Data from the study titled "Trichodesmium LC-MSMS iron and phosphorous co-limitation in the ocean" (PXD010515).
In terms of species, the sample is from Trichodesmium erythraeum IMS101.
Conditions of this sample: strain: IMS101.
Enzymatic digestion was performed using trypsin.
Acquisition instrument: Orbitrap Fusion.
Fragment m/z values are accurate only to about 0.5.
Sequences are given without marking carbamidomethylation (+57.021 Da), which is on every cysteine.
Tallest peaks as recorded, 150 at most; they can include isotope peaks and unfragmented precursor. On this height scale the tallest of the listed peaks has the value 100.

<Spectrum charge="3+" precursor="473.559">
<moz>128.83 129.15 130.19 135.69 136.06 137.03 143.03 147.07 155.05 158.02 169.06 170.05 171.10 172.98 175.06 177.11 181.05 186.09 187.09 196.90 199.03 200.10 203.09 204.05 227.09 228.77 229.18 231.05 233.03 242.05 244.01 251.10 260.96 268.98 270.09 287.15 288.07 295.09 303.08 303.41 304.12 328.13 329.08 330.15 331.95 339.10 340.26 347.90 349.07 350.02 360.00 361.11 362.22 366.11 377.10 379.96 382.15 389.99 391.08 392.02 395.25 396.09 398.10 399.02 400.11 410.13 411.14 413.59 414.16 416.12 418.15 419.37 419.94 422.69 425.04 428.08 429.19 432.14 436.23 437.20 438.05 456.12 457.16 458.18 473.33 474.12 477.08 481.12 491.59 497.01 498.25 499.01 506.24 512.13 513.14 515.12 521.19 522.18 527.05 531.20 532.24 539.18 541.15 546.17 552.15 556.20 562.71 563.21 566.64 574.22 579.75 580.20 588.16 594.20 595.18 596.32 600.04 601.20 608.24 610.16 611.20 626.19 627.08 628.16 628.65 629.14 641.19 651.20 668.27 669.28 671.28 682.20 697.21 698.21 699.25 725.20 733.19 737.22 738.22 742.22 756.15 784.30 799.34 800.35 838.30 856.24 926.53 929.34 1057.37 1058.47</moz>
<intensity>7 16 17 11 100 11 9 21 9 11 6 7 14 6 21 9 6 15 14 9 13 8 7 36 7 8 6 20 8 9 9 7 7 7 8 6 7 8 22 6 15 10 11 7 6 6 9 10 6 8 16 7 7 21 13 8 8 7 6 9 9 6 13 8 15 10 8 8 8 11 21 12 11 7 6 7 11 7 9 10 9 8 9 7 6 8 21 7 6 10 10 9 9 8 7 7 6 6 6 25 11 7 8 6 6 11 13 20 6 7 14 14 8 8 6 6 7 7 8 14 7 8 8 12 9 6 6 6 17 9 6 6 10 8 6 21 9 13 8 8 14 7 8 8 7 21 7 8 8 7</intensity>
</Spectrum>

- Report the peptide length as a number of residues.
  The peptide has 12 residues.

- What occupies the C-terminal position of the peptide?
  K, that is, lysine.

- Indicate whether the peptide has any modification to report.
  The answer is no.

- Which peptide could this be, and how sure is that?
  - YPTEEMHIDVGK (confidence 0.99)

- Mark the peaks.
  136.06 imm(Y), 147.07 y1, 186.09 y2-18, 204.05 y2, 233.03 a2, 260.96 b2, 303.08 y3, 400.11 y7(2+) or y4-18, 418.15 y4, 531.20 y5, 532.24 y5+i, 579.75 y10(2+), 608.24 b10(2+), 668.27 y6, 669.28 y6+i, 733.19 b6-18, 799.34 y7, 1057.37 y9

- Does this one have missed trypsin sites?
  Missed sites: 0.

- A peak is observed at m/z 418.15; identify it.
  m/z 418.15 is y4: the last 4 residues (DVGK), charge 1+.

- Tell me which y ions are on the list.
  y1, y2, y3, y4, y5, y6, y7, y9 and y10.